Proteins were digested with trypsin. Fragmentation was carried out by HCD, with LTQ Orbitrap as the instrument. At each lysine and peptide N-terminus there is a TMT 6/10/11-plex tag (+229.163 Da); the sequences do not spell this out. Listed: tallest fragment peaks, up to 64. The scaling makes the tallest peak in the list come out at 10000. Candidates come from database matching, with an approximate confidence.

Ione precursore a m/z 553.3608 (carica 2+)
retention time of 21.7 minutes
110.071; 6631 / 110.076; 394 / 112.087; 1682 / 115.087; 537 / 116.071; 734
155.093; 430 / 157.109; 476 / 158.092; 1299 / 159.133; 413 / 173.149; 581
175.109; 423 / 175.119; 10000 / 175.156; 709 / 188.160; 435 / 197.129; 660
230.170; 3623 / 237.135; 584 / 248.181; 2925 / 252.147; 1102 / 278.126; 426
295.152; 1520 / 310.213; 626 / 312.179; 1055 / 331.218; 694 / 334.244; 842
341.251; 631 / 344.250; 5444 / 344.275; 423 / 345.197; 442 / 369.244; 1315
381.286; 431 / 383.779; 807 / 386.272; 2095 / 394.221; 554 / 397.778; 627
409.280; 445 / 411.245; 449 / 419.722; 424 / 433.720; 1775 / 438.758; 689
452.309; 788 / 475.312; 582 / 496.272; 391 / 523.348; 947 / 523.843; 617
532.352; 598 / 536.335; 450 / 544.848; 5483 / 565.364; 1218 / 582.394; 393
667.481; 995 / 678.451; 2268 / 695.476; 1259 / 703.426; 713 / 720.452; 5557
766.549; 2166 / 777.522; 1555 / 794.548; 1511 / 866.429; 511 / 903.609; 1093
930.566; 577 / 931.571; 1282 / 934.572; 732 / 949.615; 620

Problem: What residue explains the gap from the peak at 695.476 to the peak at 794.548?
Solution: The step is 99.072; valine (V) has residue mass 99.068 and matches it.

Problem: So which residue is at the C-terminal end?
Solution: The residue is arginine (R).

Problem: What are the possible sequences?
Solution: RPVIVHR
Chance of being right: 0.98

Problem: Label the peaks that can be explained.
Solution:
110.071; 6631 [immonium H] / 110.076; 394 [?] / 112.087; 1682 [immonium R-17] / 115.087; 537 [?] / 116.071; 734 [?]
155.093; 430 [?] / 157.109; 476 [y1-18] / 158.092; 1299 [y1-17] / 159.133; 413 [?] / 173.149; 581 [?]
175.109; 423 [?] / 175.119; 10000 [y1] / 175.156; 709 [?] / 188.160; 435 [?] / 197.129; 660 [internal-PV]
230.170; 3623 [cleaved tag] / 237.135; 584 [internal-VH] / 248.181; 2925 [?] / 252.147; 1102 [?] / 278.126; 426 [?]
295.152; 1520 [y2-17] / 310.213; 626 [internal-PVI] / 312.179; 1055 [y2] / 331.218; 694 [?] / 334.244; 842 [?]
341.251; 631 [?] / 344.250; 5444 [?] / 344.275; 423 [?] / 345.197; 442 [?] / 369.244; 1315 [?]
381.286; 431 [?] / 383.779; 807 [?] / 386.272; 2095 [b1] / 394.221; 554 [y3-17] / 397.778; 627 [b5^2]
409.280; 445 [internal-PVIV] / 411.245; 449 [y3] / 419.722; 424 [?] / 433.720; 1775 [?] / 438.758; 689 [?]
452.309; 788 [?] / 475.312; 582 [?] / 496.272; 391 [?] / 523.348; 947 [?] / 523.843; 617 [?]
532.352; 598 [?] / 536.335; 450 [?] / 544.848; 5483 [precursor-17^2] / 565.364; 1218 [b3-17] / 582.394; 393 [b3]
667.481; 995 [a4] / 678.451; 2268 [b4-17] / 695.476; 1259 [b4] / 703.426; 713 [y6-17] / 720.452; 5557 [y6]
766.549; 2166 [a5] / 777.522; 1555 [b5-17] / 794.548; 1511 [b5] / 866.429; 511 [?] / 903.609; 1093 [?]
930.566; 577 [?] / 931.571; 1282 [?] / 934.572; 732 [?] / 949.615; 620 [?]

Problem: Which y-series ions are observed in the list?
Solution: y1, y2, y3 and y6.

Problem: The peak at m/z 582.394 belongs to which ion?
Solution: m/z 582.394 corresponds to b3, i.e. the first 3 residues (RPV), charge 1+.

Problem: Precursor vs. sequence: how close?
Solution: Taking 553.3614 as the calculated m/z, the error equals -1.1 ppm.

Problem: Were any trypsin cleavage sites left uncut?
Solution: Missed sites: 0.